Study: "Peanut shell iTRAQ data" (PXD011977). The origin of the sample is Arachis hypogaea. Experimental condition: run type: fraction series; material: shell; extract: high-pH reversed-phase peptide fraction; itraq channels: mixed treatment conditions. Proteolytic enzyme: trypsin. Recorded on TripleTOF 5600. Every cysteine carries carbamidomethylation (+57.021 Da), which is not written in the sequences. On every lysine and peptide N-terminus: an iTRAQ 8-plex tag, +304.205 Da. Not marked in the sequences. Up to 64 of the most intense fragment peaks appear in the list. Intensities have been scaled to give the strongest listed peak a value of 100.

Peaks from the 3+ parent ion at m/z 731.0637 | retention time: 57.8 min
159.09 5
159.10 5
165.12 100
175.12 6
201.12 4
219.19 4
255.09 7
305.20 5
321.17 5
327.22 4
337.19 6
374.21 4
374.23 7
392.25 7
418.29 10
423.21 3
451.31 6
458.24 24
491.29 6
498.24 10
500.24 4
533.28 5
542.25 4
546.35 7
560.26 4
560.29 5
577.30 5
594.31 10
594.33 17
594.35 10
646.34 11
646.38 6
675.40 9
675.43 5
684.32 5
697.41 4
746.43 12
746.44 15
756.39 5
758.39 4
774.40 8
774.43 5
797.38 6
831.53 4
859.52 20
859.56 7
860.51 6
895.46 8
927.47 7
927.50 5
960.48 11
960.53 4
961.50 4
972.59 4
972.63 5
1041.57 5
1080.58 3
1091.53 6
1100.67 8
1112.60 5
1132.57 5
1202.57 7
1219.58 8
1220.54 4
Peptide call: LQEALIQMWQLEAASR, 99%
PTMs: only the fixed ones
Formula: C90[13C]7H159N26[15N]O28S
Calculated mass: 2190.1774 Da
Error: -3.7 ppm
Explained intensity: 26%
Cleavages seen: 11 of 15
Neutral mass: 2190.169 Da
Fragment assignments:
  159.09 immonium W
  175.12 y1
  418.29 b1
  546.35 b2
  646.34 y6
  675.40 b3
  746.43 b4
  756.39 y7-H2O
  774.40 y7
  859.52 b5
  960.48 y8
  972.59 b6
  1091.53 y9
  1100.67 b7
  1202.57 y10-NH3
  1219.58 y10